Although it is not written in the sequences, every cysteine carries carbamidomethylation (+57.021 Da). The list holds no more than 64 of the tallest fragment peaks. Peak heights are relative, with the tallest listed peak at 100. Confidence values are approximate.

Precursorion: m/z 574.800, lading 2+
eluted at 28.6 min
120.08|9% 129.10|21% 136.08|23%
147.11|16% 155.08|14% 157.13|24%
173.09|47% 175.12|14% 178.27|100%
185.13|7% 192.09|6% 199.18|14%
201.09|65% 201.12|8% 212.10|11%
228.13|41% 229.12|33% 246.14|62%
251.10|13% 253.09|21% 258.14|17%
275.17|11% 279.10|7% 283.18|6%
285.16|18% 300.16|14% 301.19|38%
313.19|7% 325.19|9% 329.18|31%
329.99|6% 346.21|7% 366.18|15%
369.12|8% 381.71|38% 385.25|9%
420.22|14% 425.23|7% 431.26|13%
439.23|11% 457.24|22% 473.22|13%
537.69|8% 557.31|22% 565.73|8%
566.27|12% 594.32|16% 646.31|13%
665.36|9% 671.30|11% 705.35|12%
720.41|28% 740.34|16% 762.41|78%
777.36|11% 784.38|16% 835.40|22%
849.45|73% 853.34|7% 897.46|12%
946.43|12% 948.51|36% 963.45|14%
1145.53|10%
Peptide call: AEVSPAYGVQK, high, 99%
Calculated mass: 1147.5873 Da
Fragment matches: {"y1-H2O": 129.10, "immonium Y": 136.08, "y1": 147.11, "a2": 173.09, "b2": 201.09, "y2-NH3": 258.14, "y2": 275.17, "GVQ internal": 285.16, "b3": 300.16, "y7++": 381.71, "y8++": 425.23, "y4": 431.26, "y5": 594.32, "y6": 665.36, "y7": 762.41, "y8": 849.45, "y9": 948.51}

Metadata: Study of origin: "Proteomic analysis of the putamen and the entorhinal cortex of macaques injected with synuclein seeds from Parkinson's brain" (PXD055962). Recorded for this sample: organism: Papio (baboon). Cleaved with trypsin. Mass spectrometer: Orbitrap Fusion Lumos. Fragmentation method: HCD.